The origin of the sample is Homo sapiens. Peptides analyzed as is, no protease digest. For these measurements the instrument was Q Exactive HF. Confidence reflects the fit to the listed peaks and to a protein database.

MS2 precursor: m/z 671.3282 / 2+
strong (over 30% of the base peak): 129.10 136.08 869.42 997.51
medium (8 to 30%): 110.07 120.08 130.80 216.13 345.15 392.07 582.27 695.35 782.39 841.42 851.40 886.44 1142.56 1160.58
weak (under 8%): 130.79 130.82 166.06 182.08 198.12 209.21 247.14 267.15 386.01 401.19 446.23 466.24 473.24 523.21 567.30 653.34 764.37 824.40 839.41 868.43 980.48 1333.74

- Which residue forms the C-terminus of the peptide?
  Tyrosine (Y)

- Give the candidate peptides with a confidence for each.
  RFYDLSSKYY 0.99

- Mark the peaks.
    120.08 imm F
  136.08 imm Y
  182.08 y_1
  198.12 internal SK-H2O
  216.13 internal SK
  345.15 y_2
  473.24 y_3
  582.27 b_4
  695.35 b_5
  764.37 b_6-H2O
  782.39 b_6
  841.42 a_7
  851.40 b_7-H2O
  869.42 b_7
  980.48 b_8-NH3
  997.51 b_8
  1142.56 b_9-H2O
  1160.58 b_9

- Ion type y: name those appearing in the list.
  y1, y2 and y3.